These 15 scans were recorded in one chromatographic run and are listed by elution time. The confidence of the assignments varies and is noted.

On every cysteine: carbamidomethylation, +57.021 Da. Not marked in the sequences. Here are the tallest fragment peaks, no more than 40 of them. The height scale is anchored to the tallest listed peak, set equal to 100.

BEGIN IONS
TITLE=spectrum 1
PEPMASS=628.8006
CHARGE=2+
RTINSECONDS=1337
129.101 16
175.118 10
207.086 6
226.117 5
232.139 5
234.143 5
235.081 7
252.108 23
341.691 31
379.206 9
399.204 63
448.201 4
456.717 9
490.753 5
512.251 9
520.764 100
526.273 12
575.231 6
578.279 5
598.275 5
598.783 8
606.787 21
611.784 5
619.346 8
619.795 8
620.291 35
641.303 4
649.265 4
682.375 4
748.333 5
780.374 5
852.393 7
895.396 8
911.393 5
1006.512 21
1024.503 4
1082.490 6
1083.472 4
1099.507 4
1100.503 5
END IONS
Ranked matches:
1. TDKDDRFFGR, probability 0.99
Formula: C54H81N17O18; Matched intensity: 65%
Peak assignments: 175.118 y1+, 232.139 y2+, 379.206 y3+, 526.273 y4+, 682.375 y5+, 341.691 y5++, 399.204 y6++, 456.717 y7++, 520.764 y8++, 578.279 y9++, 575.231 b5+, 1082.490 b9+, 780.374 y6-NH3+, 895.396 y7-NH3+, 448.201 y7-NH3++, 512.251 y8-NH3++, 619.795 parent-H2O++, 620.291 parent-NH3++
Probably mixed in: HNPGENVYISK, 2+, precursor 629.31. Ions: 234.143 y2+, 252.108 b2+, 649.265 b6+, 748.333 b7+, 911.393 b8+, 1006.512 y9+

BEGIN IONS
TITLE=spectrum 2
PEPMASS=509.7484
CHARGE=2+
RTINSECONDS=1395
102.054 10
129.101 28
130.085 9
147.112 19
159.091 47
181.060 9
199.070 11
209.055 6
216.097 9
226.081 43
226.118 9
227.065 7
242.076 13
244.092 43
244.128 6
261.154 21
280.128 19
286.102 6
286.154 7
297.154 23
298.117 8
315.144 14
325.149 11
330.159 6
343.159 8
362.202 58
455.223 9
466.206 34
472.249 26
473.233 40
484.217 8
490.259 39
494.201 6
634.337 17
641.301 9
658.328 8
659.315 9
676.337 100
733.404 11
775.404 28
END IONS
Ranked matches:
1. ENVWQTNK, probability 0.99
Formula: C44H67N13O15; Matched intensity: 75%
Peak assignments: 147.112 y1+, 261.154 y2+, 362.202 y3+, 490.259 y4+, 676.337 y5+, 775.404 y6+, 244.092 b2+, 343.159 b3+, 129.101 y1-H2O+, 130.085 y1-NH3+, 244.128 y2-NH3+, 472.249 y4-H2O+, 473.233 y4-NH3+, 658.328 y5-H2O+, 659.315 y5-NH3+, 330.159 y5-NH3++, 226.081 b2-H2O+, 227.065 b2-NH3+, 325.149 b3-H2O+, 102.054 a1+, 216.097 a2+, 286.154 int(VW), 315.144 int(WQ), 159.091 imm W

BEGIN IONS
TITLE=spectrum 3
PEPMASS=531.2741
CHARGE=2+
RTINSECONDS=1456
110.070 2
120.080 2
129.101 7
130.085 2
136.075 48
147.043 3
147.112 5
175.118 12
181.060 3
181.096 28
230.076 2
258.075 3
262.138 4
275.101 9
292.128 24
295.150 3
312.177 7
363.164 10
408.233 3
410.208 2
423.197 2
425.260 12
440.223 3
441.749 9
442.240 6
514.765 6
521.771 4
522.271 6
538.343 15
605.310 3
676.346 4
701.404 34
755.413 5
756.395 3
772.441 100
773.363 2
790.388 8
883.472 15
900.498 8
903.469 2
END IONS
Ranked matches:
1. GTINASLEEK, probability 0.90
Formula: C44H76N12O18; Matched intensity: 9%
Peak assignments: 147.112 y1+, 605.310 y5+, 676.346 y6+, 790.388 y7+, 903.469 y8+, 129.101 y1-H2O+, 130.085 y1-NH3+, 773.363 y7-NH3+, 522.271 parent-H2O++

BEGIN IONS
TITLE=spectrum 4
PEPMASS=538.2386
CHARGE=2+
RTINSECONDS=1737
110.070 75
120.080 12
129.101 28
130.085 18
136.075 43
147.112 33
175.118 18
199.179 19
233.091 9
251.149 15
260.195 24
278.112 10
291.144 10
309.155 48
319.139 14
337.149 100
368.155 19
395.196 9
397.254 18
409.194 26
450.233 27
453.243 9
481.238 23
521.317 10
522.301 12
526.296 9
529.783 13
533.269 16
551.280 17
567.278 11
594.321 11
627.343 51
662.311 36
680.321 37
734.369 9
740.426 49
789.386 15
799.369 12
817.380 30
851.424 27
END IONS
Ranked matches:
1. YNLDEM[+15.9949]FK, probability 0.90
Formula: C48H70N10O16S; Matched intensity: 16%
Peak assignments: 147.112 y1+, 278.112 b2+, 129.101 y1-H2O+, 130.085 y1-NH3+, 734.369 y6-CH4SO+, 120.080 imm F, 136.075 imm Y

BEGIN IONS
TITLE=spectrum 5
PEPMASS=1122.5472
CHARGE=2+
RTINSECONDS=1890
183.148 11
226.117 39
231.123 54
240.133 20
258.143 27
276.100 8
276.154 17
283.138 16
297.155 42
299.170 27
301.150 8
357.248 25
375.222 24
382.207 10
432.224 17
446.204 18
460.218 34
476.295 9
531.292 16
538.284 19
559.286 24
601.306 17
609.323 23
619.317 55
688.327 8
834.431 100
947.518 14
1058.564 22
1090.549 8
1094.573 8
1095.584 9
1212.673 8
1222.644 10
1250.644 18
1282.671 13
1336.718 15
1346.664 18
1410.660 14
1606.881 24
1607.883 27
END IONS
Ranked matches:
1. VAQM[+15.9949]LSM[+15.9949]DKNFLPQAYVEK, probability 0.99
Formula: C99H158N24O31S2; Matched intensity: 54%
Peak assignments: 276.154 y2+, 375.222 y3+, 538.284 y4+, 609.323 y5+, 834.431 y7+, 947.518 y8+, 1094.573 y9+, 1336.718 y11+, 299.170 b3+, 446.204 b4+, 559.286 b5+, 1410.660 b12+, 258.143 y2-H2O+, 382.207 b4-CH4SO+, 1346.664 b12-CH4SO+, 531.292 a5+, 1090.549 parent-CH4SO++, 297.155 int(PQA), 460.218 int(AQM[+15.9949]L), 688.327 int(PQAYVE), 1095.584 y9+ isotope

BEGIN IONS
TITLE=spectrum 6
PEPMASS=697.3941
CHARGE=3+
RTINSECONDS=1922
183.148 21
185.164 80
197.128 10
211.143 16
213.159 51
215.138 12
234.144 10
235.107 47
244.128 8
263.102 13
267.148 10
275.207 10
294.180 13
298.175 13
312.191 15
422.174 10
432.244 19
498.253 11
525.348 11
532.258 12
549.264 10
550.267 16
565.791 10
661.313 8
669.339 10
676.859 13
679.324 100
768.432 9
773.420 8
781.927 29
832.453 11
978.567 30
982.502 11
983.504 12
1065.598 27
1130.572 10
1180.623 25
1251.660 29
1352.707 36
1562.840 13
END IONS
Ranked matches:
1. IVLTTPLTADSPINEHLKK, probability 0.99
Formula: C94H160N24O29; Matched intensity: 61%
Peak assignments: 275.207 y2+, 525.348 y4+, 768.432 y6+, 978.567 y8+, 1065.598 y9+, 1180.623 y10+, 1251.660 y11+, 1352.707 y12+, 676.859 y12++, 1562.840 y14+, 781.927 y14++, 832.453 y15++, 213.159 b2+, 773.420 y14-NH3++, 185.164 a2+, 183.148 int(PL-CO), 197.128 int(LT-H2O), 211.143 int(PL), 215.138 int(LT), 294.180 int(TPL-H2O), 298.175 int(SPI), 312.191 int(TPL), 498.253 int(PLTAD)

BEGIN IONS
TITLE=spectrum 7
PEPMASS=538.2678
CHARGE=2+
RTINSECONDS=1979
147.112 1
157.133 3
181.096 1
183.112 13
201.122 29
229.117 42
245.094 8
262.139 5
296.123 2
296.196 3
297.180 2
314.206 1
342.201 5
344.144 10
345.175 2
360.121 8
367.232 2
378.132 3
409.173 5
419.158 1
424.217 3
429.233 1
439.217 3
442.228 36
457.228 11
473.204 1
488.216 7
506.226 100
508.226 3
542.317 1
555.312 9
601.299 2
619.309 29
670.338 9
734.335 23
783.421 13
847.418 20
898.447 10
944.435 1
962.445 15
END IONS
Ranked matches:
1. LDLDIPM[+15.9949]DK, probability 0.99
Formula: C46H78N10O17S; Matched intensity: 92%
Peak assignments: 147.112 y1+, 262.139 y2+, 409.173 y3+, 506.226 y4+, 619.309 y5+, 734.335 y6+, 847.418 y7+, 424.217 y7++, 962.445 y8+, 229.117 b2+, 342.201 b3+, 457.228 b4+, 345.175 y3-CH4SO+, 442.228 y4-CH4SO+, 488.216 y4-H2O+, 555.312 y5-CH4SO+, 601.299 y5-H2O+, 670.338 y6-CH4SO+, 783.421 y7-CH4SO+, 898.447 y8-CH4SO+, 944.435 y8-H2O+, 439.217 b4-H2O+, 201.122 a2+, 314.206 a3+, 429.233 a4+, 245.094 int(PM[+15.9949]), 344.144 int(DLD), 360.121 int(PM[+15.9949]D), 473.204 int(DIPM[+15.9949])

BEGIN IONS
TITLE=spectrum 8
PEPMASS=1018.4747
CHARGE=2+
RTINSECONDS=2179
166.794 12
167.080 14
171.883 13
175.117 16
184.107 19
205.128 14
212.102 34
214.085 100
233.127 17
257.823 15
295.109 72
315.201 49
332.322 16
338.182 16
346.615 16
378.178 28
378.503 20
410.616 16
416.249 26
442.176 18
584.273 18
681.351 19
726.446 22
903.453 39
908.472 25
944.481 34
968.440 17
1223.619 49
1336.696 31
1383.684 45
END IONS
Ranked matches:
1. FM[+15.9949]FPNPNDIYLHDTPAK, probability 0.90
Formula: C94H134N22O27S; Matched intensity: 33%
Peak assignments: 315.201 y3+, 416.249 y4+, 944.481 y8+, 1383.684 y12+, 295.109 b2+, 442.176 b3+, 378.178 b3-CH4SO+

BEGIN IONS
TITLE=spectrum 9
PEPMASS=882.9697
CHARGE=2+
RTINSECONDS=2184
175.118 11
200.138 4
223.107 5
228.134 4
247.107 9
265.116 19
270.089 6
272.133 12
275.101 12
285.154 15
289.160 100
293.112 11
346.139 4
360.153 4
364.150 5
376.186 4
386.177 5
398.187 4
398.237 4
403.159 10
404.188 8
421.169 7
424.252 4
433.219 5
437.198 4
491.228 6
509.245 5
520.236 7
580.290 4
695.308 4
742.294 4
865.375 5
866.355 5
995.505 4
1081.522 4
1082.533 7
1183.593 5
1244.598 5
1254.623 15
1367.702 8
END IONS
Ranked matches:
1. GLNIIATSTIDEFSKR, probability 0.90
Formula: C77H129N21O26; Matched intensity: 19%
Peak assignments: 175.118 y1+, 995.505 y8+, 1082.533 y9+, 1183.593 y10+, 1254.623 y11+, 1367.702 y12+, 285.154 b3+, 398.237 b4+

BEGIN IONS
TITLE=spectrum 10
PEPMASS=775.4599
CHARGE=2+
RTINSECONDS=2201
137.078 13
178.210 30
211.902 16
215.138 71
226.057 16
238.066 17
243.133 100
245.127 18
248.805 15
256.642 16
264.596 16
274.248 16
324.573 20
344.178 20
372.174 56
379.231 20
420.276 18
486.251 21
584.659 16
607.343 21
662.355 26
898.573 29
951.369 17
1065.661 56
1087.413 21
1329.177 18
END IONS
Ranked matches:
1. LEELPAPIVEALKK, probability 0.60
Peak assignments: 1065.661 y10+, 243.133 b2+, 372.174 b3+, 215.138 a2+, 344.178 a3+, 379.231 int(LPAP), 607.343 int(PAPIVE)

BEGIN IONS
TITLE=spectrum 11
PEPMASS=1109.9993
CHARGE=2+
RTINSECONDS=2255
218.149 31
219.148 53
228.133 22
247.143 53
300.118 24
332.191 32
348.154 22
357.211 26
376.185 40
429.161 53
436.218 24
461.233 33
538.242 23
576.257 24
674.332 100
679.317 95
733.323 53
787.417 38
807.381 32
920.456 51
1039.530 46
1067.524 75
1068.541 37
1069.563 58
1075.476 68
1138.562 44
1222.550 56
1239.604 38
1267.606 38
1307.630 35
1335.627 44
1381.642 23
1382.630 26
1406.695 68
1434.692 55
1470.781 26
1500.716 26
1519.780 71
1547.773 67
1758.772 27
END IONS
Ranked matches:
1. RPYFDAGLFAENFDDENAK, probability 0.99
Formula: C100H139N25O33; Matched intensity: 38%
Peak assignments: 218.149 y2+, 332.191 y3+, 461.233 y4+, 576.257 y5+, 679.317 b5+, 807.381 b7+, 920.456 b8+, 1067.524 b9+, 1138.562 b10+, 1267.606 b11+, 1381.642 b12+, 1758.772 b15+, 733.323 b6-NH3+, 1039.530 a9+, 1239.604 a11+, 348.154 int(FAE)

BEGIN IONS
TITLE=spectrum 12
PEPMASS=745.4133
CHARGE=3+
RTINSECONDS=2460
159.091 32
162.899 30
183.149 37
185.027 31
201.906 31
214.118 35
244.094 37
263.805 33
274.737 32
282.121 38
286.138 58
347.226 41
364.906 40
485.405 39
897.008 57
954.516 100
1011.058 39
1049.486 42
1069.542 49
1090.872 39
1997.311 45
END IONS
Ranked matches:
1. AAAIDQLQVWADRVNVPIVR, probability 0.60
Peak assignments: 897.008 y15++, 954.516 y16++, 1011.058 y17++, 214.118 b3+, 159.091 imm W

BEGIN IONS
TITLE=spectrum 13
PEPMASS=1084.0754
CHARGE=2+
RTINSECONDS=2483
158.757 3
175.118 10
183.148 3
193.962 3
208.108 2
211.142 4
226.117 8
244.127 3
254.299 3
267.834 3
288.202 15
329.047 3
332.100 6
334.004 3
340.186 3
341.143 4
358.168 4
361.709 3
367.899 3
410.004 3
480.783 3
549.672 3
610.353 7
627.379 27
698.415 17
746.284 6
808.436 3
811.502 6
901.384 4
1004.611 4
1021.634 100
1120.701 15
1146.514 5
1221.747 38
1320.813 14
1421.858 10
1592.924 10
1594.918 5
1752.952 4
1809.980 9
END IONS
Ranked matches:
1. DKNGCGNTVTVPILAPLELR, probability 0.99
Formula: C93H159N27O30S; Matched intensity: 87%
Peak assignments: 175.118 y1+, 288.202 y2+, 627.379 y5+, 698.415 y6+, 811.502 y7+, 1021.634 y9+, 1120.701 y10+, 1221.747 y11+, 1320.813 y12+, 1421.858 y13+, 1592.924 y15+, 1752.952 y16+, 1809.980 y17+, 244.127 b2+, 358.168 b3+, 746.284 b7+, 1146.514 b11+, 610.353 y5-NH3+, 1004.611 y9-NH3+, 226.117 b2-H2O+, 341.143 b3-NH3+, 183.148 int(PI-CO), 211.142 int(PI), 332.100 int(NGC), 340.186 int(PLE)

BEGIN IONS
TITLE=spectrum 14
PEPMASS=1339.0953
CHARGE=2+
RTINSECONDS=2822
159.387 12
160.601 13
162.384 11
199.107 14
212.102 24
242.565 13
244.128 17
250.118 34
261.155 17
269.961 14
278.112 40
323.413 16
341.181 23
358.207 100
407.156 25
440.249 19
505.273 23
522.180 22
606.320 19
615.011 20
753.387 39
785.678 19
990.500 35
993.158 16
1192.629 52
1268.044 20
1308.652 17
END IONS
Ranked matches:
1. NYEDFESWAVEDPTLQFTFPNK, probability 0.90
Formula: C124H169N27O40; Matched intensity: 69%
Peak assignments: 261.155 y2+, 358.207 y3+, 505.273 y4+, 606.320 y5+, 753.387 y6+, 1192.629 y10+, 278.112 b2+, 407.156 b3+, 522.180 b4+, 244.128 y2-NH3+, 341.181 y3-NH3+, 250.118 a2+, 199.107 int(PT), 212.102 int(PN), 440.249 int(PTLQ)

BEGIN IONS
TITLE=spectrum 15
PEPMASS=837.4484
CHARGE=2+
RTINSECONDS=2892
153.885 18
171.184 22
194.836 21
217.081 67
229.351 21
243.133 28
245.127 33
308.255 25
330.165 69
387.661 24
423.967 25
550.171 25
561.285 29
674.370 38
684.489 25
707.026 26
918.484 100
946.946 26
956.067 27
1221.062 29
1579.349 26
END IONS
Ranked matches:
1. SEILEAIPFIGELDK, probability 0.90
Formula: C77H124N16O25; Matched intensity: 52%
Peak assignments: 561.285 y5+, 674.370 y6+, 918.484 y8+, 217.081 b2+, 330.165 b3+, 243.133 int(EI), 245.127 int(PF)

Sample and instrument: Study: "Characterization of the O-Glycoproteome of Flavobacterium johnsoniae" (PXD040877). Organism(s): Flavobacterium johnsoniae UW101. Experimental condition: strain: UW101; material: soluble fraction; extract: SDS-PAGE gel bands, trypsin digest. The peptides come from proteins digested with trypsin. Run on Orbitrap Fusion Lumos.